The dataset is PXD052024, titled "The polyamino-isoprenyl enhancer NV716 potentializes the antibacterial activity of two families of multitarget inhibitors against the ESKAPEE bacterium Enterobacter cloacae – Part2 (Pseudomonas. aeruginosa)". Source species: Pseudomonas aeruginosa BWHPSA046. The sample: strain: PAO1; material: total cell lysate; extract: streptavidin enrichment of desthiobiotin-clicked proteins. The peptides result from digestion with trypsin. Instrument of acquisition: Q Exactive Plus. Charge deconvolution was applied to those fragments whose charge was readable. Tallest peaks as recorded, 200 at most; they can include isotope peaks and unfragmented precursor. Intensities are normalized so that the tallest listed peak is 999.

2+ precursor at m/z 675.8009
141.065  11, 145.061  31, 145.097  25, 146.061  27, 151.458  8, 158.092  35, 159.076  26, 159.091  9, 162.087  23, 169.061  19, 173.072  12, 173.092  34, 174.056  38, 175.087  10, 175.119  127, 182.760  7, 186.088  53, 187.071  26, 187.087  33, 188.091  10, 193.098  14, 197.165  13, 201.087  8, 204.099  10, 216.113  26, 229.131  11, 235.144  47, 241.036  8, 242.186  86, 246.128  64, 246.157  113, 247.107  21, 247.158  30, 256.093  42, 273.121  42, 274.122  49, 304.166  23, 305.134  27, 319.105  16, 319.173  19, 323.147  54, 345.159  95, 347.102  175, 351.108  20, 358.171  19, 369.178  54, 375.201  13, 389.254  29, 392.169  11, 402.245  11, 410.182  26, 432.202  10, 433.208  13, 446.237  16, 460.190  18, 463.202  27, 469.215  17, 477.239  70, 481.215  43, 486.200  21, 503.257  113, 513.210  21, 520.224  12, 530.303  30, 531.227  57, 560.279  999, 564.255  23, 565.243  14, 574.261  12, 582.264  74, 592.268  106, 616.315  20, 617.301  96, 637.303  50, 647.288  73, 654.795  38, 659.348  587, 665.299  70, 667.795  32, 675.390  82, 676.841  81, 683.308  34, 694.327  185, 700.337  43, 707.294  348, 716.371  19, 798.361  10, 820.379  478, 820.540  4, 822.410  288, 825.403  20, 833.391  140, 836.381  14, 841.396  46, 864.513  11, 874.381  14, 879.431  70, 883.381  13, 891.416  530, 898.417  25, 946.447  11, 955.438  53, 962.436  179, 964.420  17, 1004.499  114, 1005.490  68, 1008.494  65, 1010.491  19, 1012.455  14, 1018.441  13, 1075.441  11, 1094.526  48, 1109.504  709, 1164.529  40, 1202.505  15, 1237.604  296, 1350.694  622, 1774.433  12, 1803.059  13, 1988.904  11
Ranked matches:
- GEC[+57.0215]LAIDDSSQR | 0.99
PTMs: carbamidomethylation on C3 | Chemical formula: C52H87N17O23S | Calculated mass: 1349.5881 Da | Share of listed intensity explained: 26% | Bonds covered: 9 of 11 | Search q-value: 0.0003
Peak identities:
158.092 y1-NH3
159.076 a2
169.061 b2-H2O
175.119 y1
187.071 b2
319.105 a3
345.159 int(C[+57.0215]LA)
347.102 b3
460.190 b4
477.239 y4
513.210 b5-H2O
531.227 b5
574.261 y5-H2O
592.268 y5
647.288 y11^2
707.294 y6
820.379 y7
874.381 y8-NH3
891.416 y8
1004.499 y9
1164.529 y10